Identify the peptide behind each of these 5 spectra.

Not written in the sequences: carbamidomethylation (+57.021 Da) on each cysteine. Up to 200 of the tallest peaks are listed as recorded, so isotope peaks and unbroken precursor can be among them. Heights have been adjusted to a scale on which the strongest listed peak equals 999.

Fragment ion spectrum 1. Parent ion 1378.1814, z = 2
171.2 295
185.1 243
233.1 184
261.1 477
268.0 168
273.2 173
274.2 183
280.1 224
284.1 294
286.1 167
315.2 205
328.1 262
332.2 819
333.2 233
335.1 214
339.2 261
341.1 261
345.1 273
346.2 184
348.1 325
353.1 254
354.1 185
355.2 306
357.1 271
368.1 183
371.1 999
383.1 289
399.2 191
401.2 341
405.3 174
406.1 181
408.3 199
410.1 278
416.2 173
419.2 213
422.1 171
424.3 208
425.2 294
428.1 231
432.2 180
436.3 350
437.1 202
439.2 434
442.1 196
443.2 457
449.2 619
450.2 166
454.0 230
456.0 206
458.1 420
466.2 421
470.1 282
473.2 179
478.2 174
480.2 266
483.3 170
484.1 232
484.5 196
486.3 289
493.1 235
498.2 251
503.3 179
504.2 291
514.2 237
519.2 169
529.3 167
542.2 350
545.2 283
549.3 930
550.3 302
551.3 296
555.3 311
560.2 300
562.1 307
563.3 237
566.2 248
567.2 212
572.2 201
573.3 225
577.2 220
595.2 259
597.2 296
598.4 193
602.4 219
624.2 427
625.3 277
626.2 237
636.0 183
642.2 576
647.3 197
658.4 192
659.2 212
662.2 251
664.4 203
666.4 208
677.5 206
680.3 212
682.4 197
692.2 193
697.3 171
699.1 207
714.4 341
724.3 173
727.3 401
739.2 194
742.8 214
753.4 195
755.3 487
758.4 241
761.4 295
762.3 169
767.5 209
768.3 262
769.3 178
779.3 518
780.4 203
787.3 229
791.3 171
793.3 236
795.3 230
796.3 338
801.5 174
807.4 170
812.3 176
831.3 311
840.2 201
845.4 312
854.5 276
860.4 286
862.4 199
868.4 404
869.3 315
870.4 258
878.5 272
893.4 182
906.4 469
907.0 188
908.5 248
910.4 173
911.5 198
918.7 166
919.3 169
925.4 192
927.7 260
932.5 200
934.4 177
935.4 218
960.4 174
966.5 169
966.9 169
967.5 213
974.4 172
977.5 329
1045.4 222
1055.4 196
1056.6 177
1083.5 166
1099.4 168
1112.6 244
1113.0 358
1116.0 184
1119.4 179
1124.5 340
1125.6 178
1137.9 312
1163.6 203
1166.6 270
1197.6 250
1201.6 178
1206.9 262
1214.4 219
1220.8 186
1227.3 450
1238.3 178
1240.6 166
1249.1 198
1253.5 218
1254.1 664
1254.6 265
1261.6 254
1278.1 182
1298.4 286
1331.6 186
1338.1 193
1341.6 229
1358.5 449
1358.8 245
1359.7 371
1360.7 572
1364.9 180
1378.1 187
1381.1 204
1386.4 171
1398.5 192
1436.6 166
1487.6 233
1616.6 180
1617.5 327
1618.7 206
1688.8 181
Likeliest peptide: LPGTDVGDLLASEEPHFAIEDIGFGR (prob. 0.90)
Calculated monoisotopic mass: 2754.3501 Da; Mass error: -0.7 ppm; Matched intensity: 13%; Measured neutral mass: 2754.348 Da
Explained peaks: y5 549.3; b8 755.3; y8 906.4; b5-H2O 466.2; b9 868.4; a8 727.3; y4 436.3; y10 1124.5; y9 977.5; a6 555.3; y5 isotope 550.3; y11 1261.6; y12 1358.8; y7 793.3; y13 1487.6; b5 484.1; y12-NH3 1341.6; y6 664.4; y6-NH3 647.3; y10 isotope 1125.6; y9-NH3 960.4

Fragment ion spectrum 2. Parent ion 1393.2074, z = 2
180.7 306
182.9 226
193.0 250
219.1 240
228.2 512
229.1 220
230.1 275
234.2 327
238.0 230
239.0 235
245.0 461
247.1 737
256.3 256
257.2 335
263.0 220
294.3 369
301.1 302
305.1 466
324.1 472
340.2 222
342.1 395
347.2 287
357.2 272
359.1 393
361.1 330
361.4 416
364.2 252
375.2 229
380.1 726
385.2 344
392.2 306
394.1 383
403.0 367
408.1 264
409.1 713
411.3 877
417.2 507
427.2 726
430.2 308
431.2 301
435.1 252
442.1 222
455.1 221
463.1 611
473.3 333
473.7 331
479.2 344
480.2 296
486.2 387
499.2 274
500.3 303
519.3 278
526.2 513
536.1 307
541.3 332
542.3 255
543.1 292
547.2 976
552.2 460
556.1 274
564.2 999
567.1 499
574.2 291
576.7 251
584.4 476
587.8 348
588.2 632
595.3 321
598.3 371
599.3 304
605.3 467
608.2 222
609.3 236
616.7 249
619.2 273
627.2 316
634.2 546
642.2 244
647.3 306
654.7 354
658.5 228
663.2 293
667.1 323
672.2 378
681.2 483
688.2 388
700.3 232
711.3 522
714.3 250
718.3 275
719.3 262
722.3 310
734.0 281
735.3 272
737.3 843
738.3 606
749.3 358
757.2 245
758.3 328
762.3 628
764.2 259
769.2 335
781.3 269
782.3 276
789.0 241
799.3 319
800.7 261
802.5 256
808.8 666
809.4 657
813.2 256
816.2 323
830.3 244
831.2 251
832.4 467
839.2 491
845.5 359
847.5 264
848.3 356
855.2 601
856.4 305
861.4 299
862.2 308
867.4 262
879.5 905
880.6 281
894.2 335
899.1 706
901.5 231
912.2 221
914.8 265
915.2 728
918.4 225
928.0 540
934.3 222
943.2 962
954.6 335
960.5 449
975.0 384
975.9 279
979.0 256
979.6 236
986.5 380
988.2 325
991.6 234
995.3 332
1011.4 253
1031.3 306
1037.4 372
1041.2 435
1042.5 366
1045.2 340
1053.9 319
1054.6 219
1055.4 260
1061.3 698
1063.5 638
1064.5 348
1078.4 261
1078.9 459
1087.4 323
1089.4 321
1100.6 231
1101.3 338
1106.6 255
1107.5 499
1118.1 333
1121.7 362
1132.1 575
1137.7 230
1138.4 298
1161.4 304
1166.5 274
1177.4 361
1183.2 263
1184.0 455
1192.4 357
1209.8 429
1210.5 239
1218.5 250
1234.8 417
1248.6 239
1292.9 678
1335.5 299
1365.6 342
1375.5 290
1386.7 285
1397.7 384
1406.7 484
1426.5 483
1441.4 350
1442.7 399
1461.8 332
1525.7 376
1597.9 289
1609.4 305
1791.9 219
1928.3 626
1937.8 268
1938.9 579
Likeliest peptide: VFDEPLFPTTGYLEIALAAGQNQYK (prob. 0.90)
Calculated monoisotopic mass: 2784.4010 Da; Mass error: -0.3 ppm; Matched intensity: 8%; Measured neutral mass: 2784.400 Da
Explained peaks: y8 879.5; y6 737.3; b2 247.1; y10 1063.5; b5 588.2; y4 552.2; b7 848.3; y10 isotope 1064.5; y8-H2O 861.4; y8 isotope 880.6; a2 219.1

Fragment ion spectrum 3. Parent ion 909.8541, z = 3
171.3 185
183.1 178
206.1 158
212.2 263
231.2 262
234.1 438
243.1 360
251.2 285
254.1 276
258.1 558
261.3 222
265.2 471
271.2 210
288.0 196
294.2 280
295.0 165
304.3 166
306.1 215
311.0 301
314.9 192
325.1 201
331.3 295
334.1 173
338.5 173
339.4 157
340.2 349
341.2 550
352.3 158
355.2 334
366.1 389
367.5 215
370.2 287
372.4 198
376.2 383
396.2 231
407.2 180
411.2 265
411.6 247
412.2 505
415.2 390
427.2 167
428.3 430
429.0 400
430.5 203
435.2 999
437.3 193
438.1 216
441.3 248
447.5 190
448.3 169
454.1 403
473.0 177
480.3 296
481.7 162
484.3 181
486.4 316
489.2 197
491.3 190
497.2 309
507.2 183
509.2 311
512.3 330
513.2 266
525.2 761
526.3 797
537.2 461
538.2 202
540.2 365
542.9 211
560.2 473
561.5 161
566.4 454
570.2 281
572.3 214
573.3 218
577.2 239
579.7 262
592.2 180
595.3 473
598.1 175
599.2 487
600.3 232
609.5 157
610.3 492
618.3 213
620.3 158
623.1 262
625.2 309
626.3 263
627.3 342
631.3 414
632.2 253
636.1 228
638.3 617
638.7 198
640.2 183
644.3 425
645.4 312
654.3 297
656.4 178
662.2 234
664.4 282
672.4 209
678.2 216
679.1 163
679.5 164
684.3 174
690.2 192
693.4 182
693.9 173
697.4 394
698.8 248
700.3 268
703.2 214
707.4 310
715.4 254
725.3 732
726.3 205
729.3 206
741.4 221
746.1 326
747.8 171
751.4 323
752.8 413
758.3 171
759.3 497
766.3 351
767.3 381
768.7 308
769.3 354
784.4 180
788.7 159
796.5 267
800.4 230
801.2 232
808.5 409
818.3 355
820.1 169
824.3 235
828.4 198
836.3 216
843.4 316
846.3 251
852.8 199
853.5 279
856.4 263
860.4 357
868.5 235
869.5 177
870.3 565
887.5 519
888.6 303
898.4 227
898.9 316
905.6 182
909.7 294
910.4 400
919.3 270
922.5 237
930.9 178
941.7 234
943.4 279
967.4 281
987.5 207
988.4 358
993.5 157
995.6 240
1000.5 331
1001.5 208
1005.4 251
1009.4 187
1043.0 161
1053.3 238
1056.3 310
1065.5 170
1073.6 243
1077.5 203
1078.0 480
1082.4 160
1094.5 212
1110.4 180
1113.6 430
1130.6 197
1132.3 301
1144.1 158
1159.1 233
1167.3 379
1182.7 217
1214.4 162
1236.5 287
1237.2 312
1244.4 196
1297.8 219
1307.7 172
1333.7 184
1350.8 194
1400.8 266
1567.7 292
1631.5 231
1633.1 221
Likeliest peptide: ASIGTLIIPNFSIGMVLLQQAAIAASK (prob. 0.90)
Calculated monoisotopic mass: 2726.5405 Da; Mass error: +0.0 ppm; Matched intensity: 11%; Measured neutral mass: 2726.540 Da
Explained peaks: y9 887.5; y8 759.3; y6 560.2; y2 234.1; y11 1113.6; y7 631.3; y4 376.2; b8 769.3; y10 1000.5; y9 isotope 888.6; b13++ 664.4; y14 1400.8; y16++ 801.2; y13++ 672.4; y10 isotope 1001.5; y5 489.2; b7 656.4; b15++ 758.3

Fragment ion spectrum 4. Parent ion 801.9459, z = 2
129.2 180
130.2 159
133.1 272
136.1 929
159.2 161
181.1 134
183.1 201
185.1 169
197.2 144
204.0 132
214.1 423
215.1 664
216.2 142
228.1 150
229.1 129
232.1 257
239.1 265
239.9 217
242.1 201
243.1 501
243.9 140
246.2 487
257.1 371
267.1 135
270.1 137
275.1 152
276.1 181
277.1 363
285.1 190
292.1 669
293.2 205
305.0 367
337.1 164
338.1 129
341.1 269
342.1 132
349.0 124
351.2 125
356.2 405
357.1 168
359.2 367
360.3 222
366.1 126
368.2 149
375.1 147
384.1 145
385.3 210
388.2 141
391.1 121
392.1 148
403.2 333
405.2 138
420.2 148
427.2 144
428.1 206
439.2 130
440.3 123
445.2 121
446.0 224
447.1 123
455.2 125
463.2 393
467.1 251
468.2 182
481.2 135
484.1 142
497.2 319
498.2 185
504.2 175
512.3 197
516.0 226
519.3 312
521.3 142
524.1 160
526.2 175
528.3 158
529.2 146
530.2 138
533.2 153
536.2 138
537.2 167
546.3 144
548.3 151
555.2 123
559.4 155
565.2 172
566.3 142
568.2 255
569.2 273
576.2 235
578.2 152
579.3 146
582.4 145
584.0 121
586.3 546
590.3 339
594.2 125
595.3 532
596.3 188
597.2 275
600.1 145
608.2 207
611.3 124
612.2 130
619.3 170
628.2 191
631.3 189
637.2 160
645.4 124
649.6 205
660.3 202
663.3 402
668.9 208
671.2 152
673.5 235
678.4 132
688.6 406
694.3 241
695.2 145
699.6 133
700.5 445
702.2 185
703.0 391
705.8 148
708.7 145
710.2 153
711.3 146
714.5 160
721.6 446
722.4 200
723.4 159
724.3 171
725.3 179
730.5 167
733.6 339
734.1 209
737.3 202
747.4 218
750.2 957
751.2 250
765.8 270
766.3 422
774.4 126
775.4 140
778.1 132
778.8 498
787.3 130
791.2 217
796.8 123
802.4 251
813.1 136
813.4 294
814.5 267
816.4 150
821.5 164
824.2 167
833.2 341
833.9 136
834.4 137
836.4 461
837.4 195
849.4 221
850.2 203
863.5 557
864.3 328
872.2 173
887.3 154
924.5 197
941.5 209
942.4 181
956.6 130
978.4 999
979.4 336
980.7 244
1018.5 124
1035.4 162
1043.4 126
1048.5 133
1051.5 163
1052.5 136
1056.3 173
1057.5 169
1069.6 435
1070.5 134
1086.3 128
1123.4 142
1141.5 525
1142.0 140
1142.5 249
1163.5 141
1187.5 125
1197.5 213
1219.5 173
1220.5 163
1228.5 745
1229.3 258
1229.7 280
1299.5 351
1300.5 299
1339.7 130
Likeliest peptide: EIYQQQNIQVIVK (prob. 0.90)
Calculated monoisotopic mass: 1601.8777 Da; Mass error: -0.3 ppm; Matched intensity: 11%; Measured neutral mass: 1601.877 Da
Explained peaks: Y immonium 136.1; a2 215.1; y5 586.3; b2 243.1; y2 246.2; y9 1069.6; y3 359.2; y7 813.4; y8 941.5; b3-H2O 388.2; y9 isotope 1070.5; b11-H2O 1339.7

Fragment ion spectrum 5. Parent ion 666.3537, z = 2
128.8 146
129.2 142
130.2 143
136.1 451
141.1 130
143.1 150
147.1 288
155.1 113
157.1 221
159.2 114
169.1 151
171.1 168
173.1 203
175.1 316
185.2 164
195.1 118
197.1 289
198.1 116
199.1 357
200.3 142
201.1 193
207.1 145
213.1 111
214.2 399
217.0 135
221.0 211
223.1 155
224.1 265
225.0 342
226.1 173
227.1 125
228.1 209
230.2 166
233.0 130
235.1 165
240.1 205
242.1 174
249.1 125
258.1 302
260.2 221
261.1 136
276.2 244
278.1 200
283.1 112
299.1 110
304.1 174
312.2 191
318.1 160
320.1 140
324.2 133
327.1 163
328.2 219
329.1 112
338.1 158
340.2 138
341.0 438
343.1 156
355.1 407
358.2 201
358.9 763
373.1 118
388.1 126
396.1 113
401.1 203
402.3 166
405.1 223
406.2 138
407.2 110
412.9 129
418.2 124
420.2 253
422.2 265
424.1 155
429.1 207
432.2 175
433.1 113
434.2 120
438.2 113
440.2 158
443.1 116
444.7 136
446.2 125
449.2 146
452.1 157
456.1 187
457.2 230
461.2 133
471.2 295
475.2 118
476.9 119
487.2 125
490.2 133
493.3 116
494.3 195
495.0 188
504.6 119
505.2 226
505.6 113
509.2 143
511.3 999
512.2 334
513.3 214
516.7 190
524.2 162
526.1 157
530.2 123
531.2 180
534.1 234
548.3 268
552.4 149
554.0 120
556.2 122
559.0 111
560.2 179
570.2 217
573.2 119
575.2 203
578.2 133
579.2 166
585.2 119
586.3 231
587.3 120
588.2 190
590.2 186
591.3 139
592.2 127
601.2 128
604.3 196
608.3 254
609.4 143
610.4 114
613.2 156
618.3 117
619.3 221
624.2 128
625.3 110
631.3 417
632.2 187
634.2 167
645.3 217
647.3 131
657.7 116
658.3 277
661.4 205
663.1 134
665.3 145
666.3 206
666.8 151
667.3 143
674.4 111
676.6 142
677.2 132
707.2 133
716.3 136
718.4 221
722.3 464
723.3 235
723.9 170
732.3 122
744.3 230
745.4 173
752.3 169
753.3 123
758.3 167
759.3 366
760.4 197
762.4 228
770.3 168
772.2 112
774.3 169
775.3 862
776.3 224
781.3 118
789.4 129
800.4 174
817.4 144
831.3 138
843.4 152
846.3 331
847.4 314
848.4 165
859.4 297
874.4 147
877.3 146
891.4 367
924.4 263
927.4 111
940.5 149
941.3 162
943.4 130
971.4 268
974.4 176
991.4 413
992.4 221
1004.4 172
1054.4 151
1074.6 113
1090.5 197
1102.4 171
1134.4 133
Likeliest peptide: QLVNDTCQLIK (prob. 0.90)
Calculated monoisotopic mass: 1330.6915 Da; Mass error: +1.0 ppm; Matched intensity: 12%; Measured neutral mass: 1330.693 Da
Explained peaks: b3 341.0; y8 991.4; y3-H2O 355.1; a2 214.2; b2-NH3 225.0; y1 147.1; b2-H2O 224.1; y6 762.4; y2 260.2; y8 isotope 992.4; b5 570.2; y5 661.4; y9 1090.5; b2 242.1; y7 877.3; b7 831.3; b3-NH3 324.2; y3 373.1; b4-NH3 438.2

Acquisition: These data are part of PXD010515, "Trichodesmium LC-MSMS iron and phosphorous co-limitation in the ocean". Sample species: Trichodesmium erythraeum IMS101. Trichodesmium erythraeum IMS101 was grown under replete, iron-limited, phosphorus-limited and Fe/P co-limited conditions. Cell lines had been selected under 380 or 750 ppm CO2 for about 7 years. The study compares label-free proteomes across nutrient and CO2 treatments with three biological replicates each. The protease here was trypsin. The experiment used Orbitrap Fusion as its mass spectrometer. The fragment scans are low resolution (about ±0.5 m/z).